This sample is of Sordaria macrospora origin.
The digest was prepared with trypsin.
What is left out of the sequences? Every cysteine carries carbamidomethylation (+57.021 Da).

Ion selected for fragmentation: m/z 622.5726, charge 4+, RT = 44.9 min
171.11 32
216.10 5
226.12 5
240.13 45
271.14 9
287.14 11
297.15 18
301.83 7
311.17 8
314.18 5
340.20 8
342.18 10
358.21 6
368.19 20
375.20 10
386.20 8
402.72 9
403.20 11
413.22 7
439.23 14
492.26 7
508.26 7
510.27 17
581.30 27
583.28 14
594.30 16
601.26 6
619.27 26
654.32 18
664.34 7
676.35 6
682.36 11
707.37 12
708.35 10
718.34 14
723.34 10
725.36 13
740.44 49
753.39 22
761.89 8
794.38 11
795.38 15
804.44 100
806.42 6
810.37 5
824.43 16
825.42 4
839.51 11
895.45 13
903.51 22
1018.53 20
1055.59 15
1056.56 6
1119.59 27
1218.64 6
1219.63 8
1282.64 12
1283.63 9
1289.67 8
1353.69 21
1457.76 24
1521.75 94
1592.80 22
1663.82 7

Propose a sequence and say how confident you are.
AVSGAPAAGAAAAPAAYTDVPISGM(+15.99)RK
Assignment confidence: 0.99

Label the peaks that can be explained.
804.44 y7; 1521.75 y14; 740.44 y7-CH4SO; 240.13 b3-H2O; 171.11 b2; 1119.59 y10; 619.27 internal-PAAYTD; 753.39 b10; 903.51 y8; 1592.80 y15; 1353.69 y12; 1018.53 y9; 368.19 b5-H2O; 297.15 b4-H2O; 594.30 y5; 824.43 b11; 439.23 internal-PAAGAA; 895.45 b12; 1282.64 y11; 682.36 b9; 839.51 y8-CH4SO; 402.72 y7 2+; 271.14 internal-AAGA; 311.17 internal-APAA; 386.20 b5; 1663.82 y16; 664.34 b9-H2O; 1218.64 y11-CH4SO; 358.21 a5; 806.42 b11-H2O; 216.10 internal-SGA; 226.12 internal-GAP
Looks chimeric with: STGVHVLSMAASGSSGM(+15.99)LR/3 at m/z 621.97, with 492.26 y4; 581.30 b6; 723.34 y7; 810.37 y8